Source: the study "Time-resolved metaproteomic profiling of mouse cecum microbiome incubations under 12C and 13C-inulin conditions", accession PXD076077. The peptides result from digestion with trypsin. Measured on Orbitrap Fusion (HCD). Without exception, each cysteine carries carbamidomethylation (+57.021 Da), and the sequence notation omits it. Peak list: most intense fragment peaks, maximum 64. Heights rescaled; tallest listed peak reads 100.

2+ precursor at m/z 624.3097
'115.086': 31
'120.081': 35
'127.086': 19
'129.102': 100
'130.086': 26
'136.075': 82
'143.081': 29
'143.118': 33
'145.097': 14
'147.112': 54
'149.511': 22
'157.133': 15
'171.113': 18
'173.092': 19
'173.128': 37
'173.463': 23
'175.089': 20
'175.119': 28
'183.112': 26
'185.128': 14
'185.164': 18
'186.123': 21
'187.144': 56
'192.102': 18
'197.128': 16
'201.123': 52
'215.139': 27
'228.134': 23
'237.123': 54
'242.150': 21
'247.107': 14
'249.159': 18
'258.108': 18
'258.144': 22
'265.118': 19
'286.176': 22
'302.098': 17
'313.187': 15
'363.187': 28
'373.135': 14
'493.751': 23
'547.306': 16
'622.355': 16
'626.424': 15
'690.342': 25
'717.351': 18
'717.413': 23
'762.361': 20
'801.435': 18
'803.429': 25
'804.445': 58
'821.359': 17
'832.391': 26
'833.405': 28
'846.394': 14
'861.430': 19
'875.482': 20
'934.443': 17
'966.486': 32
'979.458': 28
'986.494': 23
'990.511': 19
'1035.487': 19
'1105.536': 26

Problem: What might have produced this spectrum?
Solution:
1. AADDAAGLSISEK 0.99

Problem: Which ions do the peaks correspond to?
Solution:
m/z 147.112: y1
m/z 363.187: y3
m/z 804.445: y8
m/z 875.482: y9
m/z 990.511: y10
m/z 1105.536: y11
m/z 143.081: b2
m/z 258.108: b3
m/z 373.135: b4
m/z 129.102: y1-H2O
m/z 130.086: y1-NH3
m/z 258.144: y2-H2O
m/z 115.086: a2
m/z 242.150: internal AGL
m/z 302.098: internal ADD
m/z 313.187: internal AAGL

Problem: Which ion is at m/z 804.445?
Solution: At m/z 804.445: y8, corresponding to the last 8 residues (AGLSISEK), charge 1+.

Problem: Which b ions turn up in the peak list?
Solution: b2, b3 and b4.